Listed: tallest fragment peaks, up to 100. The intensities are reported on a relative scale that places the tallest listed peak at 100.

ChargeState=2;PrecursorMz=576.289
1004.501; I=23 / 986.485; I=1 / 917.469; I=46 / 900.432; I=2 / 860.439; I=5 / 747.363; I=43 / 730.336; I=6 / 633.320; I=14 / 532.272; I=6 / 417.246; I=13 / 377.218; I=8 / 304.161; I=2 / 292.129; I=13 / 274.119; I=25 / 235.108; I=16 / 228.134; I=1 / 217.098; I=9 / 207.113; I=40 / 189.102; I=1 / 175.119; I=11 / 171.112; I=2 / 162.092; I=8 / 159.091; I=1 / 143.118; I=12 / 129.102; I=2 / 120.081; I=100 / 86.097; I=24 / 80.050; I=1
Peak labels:
imm L/I	86.097
imm F	120.081
internal GL-CO	143.118
internal GL	171.112
y1	175.119
a2	207.113
b2-H2O	217.098
internal LN	228.134
b2	235.108
b3-H2O	274.119
b3	292.129
y2	304.161
y3	417.246
y4	532.272
y5	633.320
y6-NH3	730.336
y6	747.363
y7	860.439
y8	917.469
y9-H2O	986.485
y9	1004.501
Interpretation: FSGLNTDLER
Est. probability: 99%
Next best: none
Modifications: none | Chemical formula: C49H78N14O18 | Monoisotopic mass: 1150.5619 Da | Bond coverage: 9 of 9 | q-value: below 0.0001 | Observed mass: 1150.563 Da

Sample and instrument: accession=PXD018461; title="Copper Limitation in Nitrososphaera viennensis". The sample derives from Nitrososphaera viennensis EN76. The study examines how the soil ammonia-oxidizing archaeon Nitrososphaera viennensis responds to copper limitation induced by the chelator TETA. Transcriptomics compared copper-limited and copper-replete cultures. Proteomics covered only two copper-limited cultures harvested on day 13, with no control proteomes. Conditions of this sample: strain: EN76; material: cells; treatment: copper limitation (TETA chelator); time: 13 days; extract: TRIzol protein extract. The peptides come from proteins digested with trypsin. Acquired on Q Exactive Plus. Multiply charged fragments may be listed at their singly charged m/z, since the data were charge-deconvoluted.